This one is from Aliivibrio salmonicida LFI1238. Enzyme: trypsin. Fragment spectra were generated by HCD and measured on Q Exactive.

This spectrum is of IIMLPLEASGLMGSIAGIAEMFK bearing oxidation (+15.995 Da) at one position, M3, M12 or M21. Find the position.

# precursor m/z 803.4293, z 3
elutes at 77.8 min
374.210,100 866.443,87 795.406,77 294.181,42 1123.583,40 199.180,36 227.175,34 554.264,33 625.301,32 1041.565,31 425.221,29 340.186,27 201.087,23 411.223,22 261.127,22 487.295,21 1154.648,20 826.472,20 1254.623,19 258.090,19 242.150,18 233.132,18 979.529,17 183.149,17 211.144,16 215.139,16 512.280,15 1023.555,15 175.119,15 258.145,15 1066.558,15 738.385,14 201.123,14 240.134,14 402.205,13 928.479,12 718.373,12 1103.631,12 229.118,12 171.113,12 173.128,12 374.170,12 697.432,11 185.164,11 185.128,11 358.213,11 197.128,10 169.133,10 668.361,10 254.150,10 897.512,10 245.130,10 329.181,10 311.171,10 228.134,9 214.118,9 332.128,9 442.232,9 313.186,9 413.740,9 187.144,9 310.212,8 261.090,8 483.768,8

A modification at M3 accounts for b3 at 374.210, b4 at 487.295 and b10 at 1041.565, whereas one at M12 does not. When tested against b3 at 374.210, y7 at 795.406 and y8 at 866.443, the placement at M3 holds and the placement at M21 does not. The location is M3: IIM(ox)LPLEASGLMGSIAGIAEMFK.

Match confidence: firm
Peak annotations:
374.210 b3
866.443 y8
795.406 y7
294.181 y2
1123.583 y11
199.180 a2
227.175 b2
554.264 y4
625.301 y5
1041.565 b10
425.221 y3
340.186 internal PLE
201.087 internal EA
411.223 internal PLEA
261.127 internal IM(ox)
487.295 b4
1154.648 b11
826.472 b7
1254.623 y12
242.150 internal IAG
233.132 internal IM(ox)-CO
979.529 y9
183.149 internal LP-CO
211.144 internal LP
1023.555 b10-H2O
258.145 internal SGL
1066.558 y10
738.385 y6
201.123 internal SI
240.134 internal SGL-H2O
171.113 internal GL
173.128 internal SI-CO
697.432 b6
185.128 internal IA
897.512 b8
245.130 internal LM
329.181 internal ASGL
332.128 internal AEM
313.186 internal AGIA
310.212 b3-CH4SO
261.090 internal EM